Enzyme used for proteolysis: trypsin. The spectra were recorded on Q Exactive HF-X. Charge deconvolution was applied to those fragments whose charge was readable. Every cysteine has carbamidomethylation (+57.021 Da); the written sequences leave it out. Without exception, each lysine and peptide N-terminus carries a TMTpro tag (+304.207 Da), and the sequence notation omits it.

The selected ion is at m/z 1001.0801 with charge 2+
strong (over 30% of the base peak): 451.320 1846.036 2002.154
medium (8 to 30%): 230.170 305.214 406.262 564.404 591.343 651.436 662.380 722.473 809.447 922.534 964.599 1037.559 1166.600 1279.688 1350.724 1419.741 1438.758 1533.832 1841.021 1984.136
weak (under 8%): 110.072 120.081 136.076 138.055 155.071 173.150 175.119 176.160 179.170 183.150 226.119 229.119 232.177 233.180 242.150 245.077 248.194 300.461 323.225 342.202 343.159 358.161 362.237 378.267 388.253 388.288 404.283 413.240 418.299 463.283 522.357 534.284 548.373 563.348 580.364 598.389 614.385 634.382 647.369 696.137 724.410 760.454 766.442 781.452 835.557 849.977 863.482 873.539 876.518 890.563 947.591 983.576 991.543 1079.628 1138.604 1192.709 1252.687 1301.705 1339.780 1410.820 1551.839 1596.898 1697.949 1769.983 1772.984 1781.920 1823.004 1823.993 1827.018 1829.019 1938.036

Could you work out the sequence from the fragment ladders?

With m/z 1001.0801 and charge 2+, the precursor has a neutral mass of 2000.146 Da.

y series, read from the C-terminus, beginning at water plus a proton (19.018):
y1 451.320: +432.302 = K(+304.21)
y2 564.404: +113.084 = L/I
y3 651.436: +87.032 = S
y4 722.473: +71.037 = A
y5 835.557: +113.084 = L/I
y6 964.599: +129.042 = E
y7 1079.628: +115.029 = D
y8 1192.709: +113.081 = L/I
y9 1339.780: +147.071 = F
y10 1410.820: +71.040 = A
From the last y ion up to MH+: 590.33 = residues left unassigned

b series, N-terminal residue first, counted from a proton (1.007):
b1 406.262: +405.255 = T with the terminal +304.21
b2 463.283: +57.021 = G
b3 591.343: +128.060 = Q
b4 662.380: +71.037 = A
b5 809.447: +147.067 = F
b6 922.534: +113.087 = L/I
b7 1037.559: +115.025 = D
b8 1166.600: +129.041 = E
b9 1279.688: +113.088 = L/I
b10 1350.724: +71.036 = A
(MH+ - H2O) less the final b ion: 632.42 = residues left unassigned

The assignment is TGQAFLDELASIK, and calculation gives its mass as 2000.144 Da. The masses do not tell L from I, so that choice is not read from the ladders.

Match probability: 0.99
Peak annotations: 120.081: imm. F, 229.119: int(LD), 245.077: int(DE), 305.214: cleaved tag, 358.161: int(LDE), 378.267: a1, 406.262: b1, 451.320: y1, 463.283: b2, 563.348: a3, 564.404: y2, 591.343: b3, 634.382: a4, 651.436: y3, 662.380: b4, 722.473: y4, 781.452: a5, 809.447: b5, 835.557: y5, 922.534: b6, 964.599: y6, 1037.559: b7, 1079.628: y7, 1138.604: a8, 1166.600: b8, 1192.709: y8, 1279.688: b9, 1339.780: y9, 1350.724: b10, 1410.820: y10, 1419.741: b11-H2O